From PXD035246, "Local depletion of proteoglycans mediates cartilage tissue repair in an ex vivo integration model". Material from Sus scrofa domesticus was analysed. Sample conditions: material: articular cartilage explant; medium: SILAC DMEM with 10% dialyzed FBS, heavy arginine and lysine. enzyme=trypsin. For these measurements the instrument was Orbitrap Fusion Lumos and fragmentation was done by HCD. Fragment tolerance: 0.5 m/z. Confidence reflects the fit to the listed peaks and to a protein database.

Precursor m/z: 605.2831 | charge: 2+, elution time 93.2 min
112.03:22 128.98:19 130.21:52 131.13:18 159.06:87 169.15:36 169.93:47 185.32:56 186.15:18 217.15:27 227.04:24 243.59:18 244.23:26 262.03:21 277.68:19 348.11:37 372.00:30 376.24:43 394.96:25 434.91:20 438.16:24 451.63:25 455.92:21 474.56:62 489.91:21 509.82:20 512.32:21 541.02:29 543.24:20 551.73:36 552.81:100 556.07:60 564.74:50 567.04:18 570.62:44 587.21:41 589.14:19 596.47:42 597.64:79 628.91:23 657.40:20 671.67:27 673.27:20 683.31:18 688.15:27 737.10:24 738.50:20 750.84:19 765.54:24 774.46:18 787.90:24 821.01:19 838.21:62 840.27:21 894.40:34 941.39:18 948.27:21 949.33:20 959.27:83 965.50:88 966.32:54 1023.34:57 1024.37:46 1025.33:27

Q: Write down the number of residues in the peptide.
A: It has 9 residues.

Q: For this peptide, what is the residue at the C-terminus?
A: Arginine, written R.

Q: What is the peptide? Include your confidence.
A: WGQTM(+15.99)IEYR(+10.01)
Conf.: 99%

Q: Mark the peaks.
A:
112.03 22 ?
128.98 19 ?
130.21 52 ?
131.13 18 ?
159.06 87 ?
169.15 36 ?
169.93 47 ?
185.32 56 ?
186.15 18 ?
217.15 27 ?
227.04 24 ?
243.59 18 ?
244.23 26 ?
262.03 21 ?
277.68 19 ?
348.11 37 y2
372.00 30 b3
376.24 43 ?
394.96 25 ?
434.91 20 ?
438.16 24 ?
451.63 25 ?
455.92 21 ?
474.56 62 ?
489.91 21 ?
509.82 20 ?
512.32 21 y8^2+
541.02 29 ?
543.24 20 ?
551.73 36 ?
552.81 100 ?
556.07 60 ?
564.74 50 ?
567.04 18 ?
570.62 44 ?
587.21 41 ?
589.14 19 ?
596.47 42 prec-H2O^2+
597.64 79 ?
628.91 23 ?
657.40 20 ?
671.67 27 ?
673.27 20 ?
683.31 18 ?
688.15 27 ?
737.10 24 y5
738.50 20 ?
750.84 19 ?
765.54 24 ?
774.46 18 ?
787.90 24 ?
821.01 19 ?
838.21 62 y6
840.27 21 ?
894.40 34 ?
941.39 18 ?
948.27 21 ?
949.33 20 ?
959.27 83 ?
965.50 88 ?
966.32 54 y7
1023.34 57 y8
1024.37 46 y8 M+1
1025.33 27 ?